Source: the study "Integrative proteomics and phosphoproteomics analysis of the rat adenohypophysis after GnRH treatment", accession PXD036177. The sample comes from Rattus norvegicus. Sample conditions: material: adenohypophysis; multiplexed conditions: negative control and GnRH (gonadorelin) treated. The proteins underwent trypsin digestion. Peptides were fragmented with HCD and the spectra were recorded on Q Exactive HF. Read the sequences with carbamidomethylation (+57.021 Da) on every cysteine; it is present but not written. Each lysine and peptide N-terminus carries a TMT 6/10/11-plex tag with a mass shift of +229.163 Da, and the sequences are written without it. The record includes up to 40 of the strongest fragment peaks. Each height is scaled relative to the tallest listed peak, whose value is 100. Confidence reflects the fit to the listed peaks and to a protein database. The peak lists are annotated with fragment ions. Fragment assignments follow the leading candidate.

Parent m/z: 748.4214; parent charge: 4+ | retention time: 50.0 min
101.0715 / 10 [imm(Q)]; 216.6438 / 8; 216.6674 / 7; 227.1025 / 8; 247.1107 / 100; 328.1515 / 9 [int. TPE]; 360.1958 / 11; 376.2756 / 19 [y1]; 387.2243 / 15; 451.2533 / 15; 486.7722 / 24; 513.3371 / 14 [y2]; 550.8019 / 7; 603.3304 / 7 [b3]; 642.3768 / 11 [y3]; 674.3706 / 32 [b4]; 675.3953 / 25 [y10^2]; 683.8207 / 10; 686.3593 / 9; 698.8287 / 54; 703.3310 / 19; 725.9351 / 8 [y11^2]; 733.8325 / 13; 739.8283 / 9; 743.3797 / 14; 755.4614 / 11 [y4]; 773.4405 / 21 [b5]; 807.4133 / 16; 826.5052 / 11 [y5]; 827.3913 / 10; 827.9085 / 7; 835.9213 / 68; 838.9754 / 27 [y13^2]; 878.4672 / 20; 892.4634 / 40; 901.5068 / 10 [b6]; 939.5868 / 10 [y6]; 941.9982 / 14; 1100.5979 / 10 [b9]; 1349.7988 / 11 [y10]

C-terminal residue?
Residue: lysine (K).

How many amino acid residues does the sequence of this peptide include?
24 residues in total.

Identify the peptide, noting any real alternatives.
FPEAVQAAGLTPETPAEILALEHK (secure)

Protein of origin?
Threonine synthase-like 2 (Thnsl2, Q5M7T9), residues 425 to 448.

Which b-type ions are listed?
b3, b4, b5, b6 and b9.

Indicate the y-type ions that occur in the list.
y1, y2, y3, y4, y5, y6, y10, y11 and y13.